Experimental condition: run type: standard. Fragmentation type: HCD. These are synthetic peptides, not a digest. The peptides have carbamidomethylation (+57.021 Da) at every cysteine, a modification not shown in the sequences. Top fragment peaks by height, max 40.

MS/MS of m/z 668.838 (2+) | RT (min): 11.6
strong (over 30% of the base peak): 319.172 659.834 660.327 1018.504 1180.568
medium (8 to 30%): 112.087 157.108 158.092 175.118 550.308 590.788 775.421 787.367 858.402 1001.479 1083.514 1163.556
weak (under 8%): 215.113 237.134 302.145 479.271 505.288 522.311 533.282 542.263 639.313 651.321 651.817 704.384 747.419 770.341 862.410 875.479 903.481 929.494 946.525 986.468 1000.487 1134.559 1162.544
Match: RPPQAPGAQDSGR (confidence 99%)
Chemical formula: C54H89N21O19
Monoisotopic mass: 1335.6644 Da
Backbone bonds with an ion: 10 of 12
Neutral mass: 1335.661 Da
Order taken from the database: P6-G7, S11-G12
Marked peaks:
112.09 → R-NH3 immonium
157.11 → y1-H2O
158.09 → y1-NH3
175.12 → y1
215.11 → y2-NH3
237.13 → b2-NH3
302.15 → y3-NH3
319.17 → y3
479.27 → b4
522.31 → a5
533.28 → b5-NH3
542.26 → y11++
550.31 → b5
590.79 → y12++
659.83 → parent-H2O++
660.33 → parent-NH3++
704.38 → b7
747.42 → a8
770.34 → y8-NH3
775.42 → b8
787.37 → y8
858.40 → y9
875.48 → a9
903.48 → b9
986.47 → y10
1000.49 → b10-H2O
1001.48 → b10-NH3
1018.50 → b10
1083.51 → y11
1180.57 → y12